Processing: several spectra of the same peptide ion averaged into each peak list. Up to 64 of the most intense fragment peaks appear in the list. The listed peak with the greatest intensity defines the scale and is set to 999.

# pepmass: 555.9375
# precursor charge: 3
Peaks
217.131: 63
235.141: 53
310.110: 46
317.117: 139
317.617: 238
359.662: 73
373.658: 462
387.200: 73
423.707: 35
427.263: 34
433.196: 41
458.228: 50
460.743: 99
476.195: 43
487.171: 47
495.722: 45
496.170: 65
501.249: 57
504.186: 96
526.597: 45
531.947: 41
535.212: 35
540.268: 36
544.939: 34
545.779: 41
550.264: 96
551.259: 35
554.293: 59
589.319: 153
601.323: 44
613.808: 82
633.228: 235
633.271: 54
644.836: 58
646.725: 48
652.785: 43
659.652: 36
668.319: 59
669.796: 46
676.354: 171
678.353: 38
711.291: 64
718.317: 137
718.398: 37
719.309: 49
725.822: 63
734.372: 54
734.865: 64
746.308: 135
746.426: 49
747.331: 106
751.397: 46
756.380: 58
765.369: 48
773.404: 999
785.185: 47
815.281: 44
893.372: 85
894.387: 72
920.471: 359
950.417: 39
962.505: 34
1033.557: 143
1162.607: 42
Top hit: HGN(+0.98)GHEIFPSSDLVR (very high, 99%)
Chemical formula: C72H108N22O24 | Monoisotopic mass: 1664.7907 Da | Share of listed intensity explained: 60% | Order not shown by the fragments: H1-N3, G4-H5, S11-R15
Fragment matches:
m/z 310.110: b(3)
m/z 317.117: b(6) 2+
m/z 373.658: b(7) 2+
m/z 387.200: y(7) 2+
m/z 460.743: y(8) 2+
m/z 476.195: a(5)
m/z 495.722: b(9) 2+
m/z 504.186: b(5)
m/z 589.319: y(5)
m/z 633.228: b(6)
m/z 676.354: y(6)
m/z 718.317: a(7)
m/z 719.309: a(7) iso1
m/z 746.308: b(7)
m/z 756.380: y(7)-NH3
m/z 773.404: y(7)
m/z 893.372: b(8)
m/z 894.387: b(8) iso1
m/z 920.471: y(8)
m/z 1033.557: y(9)
m/z 1162.607: y(10)

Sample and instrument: Organism: Zea mays. How were the ions fragmented? By CID.